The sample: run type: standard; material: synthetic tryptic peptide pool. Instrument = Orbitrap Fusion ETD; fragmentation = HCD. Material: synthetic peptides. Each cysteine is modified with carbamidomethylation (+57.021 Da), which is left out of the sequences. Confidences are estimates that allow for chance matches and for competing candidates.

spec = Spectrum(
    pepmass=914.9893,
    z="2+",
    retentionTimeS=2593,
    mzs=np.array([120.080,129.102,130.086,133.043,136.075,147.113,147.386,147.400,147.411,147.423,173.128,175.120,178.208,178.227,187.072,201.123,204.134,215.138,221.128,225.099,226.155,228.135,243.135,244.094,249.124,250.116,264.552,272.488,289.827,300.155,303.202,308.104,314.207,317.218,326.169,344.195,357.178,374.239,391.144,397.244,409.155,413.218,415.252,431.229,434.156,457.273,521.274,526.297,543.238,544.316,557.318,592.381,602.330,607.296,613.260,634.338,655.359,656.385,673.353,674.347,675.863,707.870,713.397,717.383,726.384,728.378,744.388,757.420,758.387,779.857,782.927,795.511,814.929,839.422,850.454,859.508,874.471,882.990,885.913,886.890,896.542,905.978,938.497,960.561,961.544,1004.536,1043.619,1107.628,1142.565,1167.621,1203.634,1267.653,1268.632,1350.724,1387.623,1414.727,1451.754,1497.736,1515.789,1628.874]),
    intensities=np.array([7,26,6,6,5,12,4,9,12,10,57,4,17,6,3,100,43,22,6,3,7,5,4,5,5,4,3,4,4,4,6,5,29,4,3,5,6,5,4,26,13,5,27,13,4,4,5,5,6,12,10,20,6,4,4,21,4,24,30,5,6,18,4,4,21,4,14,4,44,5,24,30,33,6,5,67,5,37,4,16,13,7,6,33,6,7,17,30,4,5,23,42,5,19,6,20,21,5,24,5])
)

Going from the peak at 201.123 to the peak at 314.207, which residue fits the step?
The match is leucine or isoleucine (L/I): gap 113.084, residue mass 113.084.

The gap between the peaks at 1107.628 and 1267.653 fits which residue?
The difference is 160.025, which corresponds to cysteine (C) with carbamidomethylation, residue mass 160.031.

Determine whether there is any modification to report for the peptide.
Yes, it carries oxidation on M12.

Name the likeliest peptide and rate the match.
TVITFCFTPKLM(ox)AVGK
Confidence in the match: 99%

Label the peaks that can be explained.
120.080 = imm(F) | 129.102 = y1-18 | 130.086 = y1-17 | 133.043 = imm(C(cam)) | 147.113 = y1 | 173.128 = a2 | 201.123 = b2 | 204.134 = y2 | 215.138 = int. IT | 221.128 = int. TF-28 | 226.155 = int. PK | 228.135 = int. AVG | 249.124 = int. TF | 303.202 = y3 | 308.104 = int. FC | 314.207 = b3 | 374.239 = y4 | 391.144 = int. TFC-18 | 397.244 = b4-18 | 409.155 = int. TFC | 415.252 = b4 | 431.229 = int. LM(ox)AV | 457.273 = y5-64 | 521.274 = y5 | 544.316 = b5-18 | 557.318 = int. PKLM(ox)A | 656.385 = int. PKLM(ox)AV | 675.863 = y12-64^2+ | 707.870 = y12^2+ | 726.384 = y13-64^2+ | 728.378 = b12^2+ | 758.387 = y13^2+ | 782.927 = y14-64^2+ | 795.511 = y8-64 | 814.929 = y14^2+ | 859.508 = y8 | 882.990 = precursor-64^2+ | 905.978 = precursor-18^2+ | 960.561 = y9 | 1043.619 = y10-64 | 1107.628 = y10 | 1267.653 = y11 | 1350.724 = y12-64 | 1414.727 = y12 | 1451.754 = y13-64 | 1497.736 = y13-18 | 1515.789 = y13 | 1628.874 = y14

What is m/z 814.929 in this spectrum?
m/z 814.929 is y14^2+: the last 14 residues (ITFCFTPKLMAVGK), charge 2+.